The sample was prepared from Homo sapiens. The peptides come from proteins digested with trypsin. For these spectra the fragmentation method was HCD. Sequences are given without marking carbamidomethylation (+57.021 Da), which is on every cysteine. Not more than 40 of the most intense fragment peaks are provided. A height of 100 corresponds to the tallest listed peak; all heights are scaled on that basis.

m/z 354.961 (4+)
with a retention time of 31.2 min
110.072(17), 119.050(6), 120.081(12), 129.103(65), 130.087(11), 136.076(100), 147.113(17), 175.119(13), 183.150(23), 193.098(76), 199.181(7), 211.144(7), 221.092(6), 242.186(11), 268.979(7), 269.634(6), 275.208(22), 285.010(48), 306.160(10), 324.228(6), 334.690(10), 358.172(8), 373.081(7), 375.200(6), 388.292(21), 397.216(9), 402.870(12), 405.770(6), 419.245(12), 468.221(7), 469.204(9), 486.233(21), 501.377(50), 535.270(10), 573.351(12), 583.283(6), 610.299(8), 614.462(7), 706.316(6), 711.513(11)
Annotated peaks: y1-H2O at 129.10, y1-NH3 at 130.09, imm(Y) at 136.08, y1 at 147.11, internal-PI-CO at 183.15, a2 at 193.10, internal-PI at 211.14, b2 at 221.09, internal-LK at 242.19, y2 at 275.21, internal-PIL at 324.23, internal-NDK at 358.17, y3 at 388.29, internal-NDKQ at 486.23, y4 at 501.38, y5 at 614.46, b6 at 706.32, y6 at 711.51
Possible identities:
1. GYNDKQPILLKK - very strong, 99%
Modifications: none; Chemical formula: C65H109N17O18; Monoisotopic mass: 1415.8136 Da; Share of listed intensity explained: 66%; Neutral mass: 1415.815 Da